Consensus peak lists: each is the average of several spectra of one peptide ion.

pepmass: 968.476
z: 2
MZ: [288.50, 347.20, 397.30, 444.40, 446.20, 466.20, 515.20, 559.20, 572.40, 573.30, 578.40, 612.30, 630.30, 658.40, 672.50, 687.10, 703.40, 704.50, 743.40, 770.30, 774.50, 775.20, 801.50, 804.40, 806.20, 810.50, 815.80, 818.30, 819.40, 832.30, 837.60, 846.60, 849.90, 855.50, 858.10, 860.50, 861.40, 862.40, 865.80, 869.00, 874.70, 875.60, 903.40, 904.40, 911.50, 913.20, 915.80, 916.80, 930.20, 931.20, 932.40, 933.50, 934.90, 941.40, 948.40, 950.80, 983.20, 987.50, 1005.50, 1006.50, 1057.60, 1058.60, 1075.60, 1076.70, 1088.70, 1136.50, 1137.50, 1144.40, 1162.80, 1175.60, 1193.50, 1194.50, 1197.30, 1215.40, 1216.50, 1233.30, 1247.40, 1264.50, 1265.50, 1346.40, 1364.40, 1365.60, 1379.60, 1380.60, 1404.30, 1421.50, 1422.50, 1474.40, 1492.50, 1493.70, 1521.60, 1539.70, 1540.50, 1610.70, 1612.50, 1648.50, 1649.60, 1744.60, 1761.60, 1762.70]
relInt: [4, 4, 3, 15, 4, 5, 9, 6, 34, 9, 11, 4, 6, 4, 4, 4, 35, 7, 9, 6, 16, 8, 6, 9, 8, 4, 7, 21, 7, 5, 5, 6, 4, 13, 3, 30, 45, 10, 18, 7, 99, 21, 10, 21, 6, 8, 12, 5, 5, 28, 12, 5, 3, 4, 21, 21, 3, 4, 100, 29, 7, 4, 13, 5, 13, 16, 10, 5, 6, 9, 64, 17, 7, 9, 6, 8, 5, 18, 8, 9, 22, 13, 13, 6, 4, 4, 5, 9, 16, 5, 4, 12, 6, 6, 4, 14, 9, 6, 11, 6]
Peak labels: b4 397.30, y4 444.40, y5 515.20, y6 572.40, y6 iso1 573.30, y7 703.40, y7 iso1 704.50, b7 743.40, y16++ 770.30, y8 774.50, y18++ 855.50, y9 861.40, y9 iso1 862.40, a9 903.40, b9 931.20, y10 948.40, y11-H2O 987.50, y11 1005.50, y11 iso1 1006.50, b11-H2O 1057.60, b11-H2O iso1 1058.60, b11 1075.60, b11 iso1 1076.70, y12 1136.50, y12 iso1 1137.50, b12-H2O 1144.40, y13-H2O 1175.60, y13 1193.50, y13 iso1 1194.50, b13-H2O 1215.40, b13-H2O iso1 1216.50, b13 1233.30, y14 1264.50, y14 iso1 1265.50, b14-H2O 1346.40, b14 1364.40, b14 iso1 1365.60, y15 1379.60, y15 iso1 1380.60, b15 1421.50, b16 1492.50, b16 iso1 1493.70, y16 1539.70, y16 iso1 1540.50, y17 1610.70, b18 1648.50, b18 iso1 1649.60, b19 1761.60, b19 iso1 1762.70
ID: IIVAC(+57.02)DAGMGSSAMGAGVLR
Match confidence: 0.99
Share of listed intensity explained: 60%
Protein's organism: Escherichia coli
Order taken from the database: G17-V18

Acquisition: The biological source of the sample is Escherichia coli. Fragmentation method: CID. Expect fragment mass errors of up to 0.5 m/z.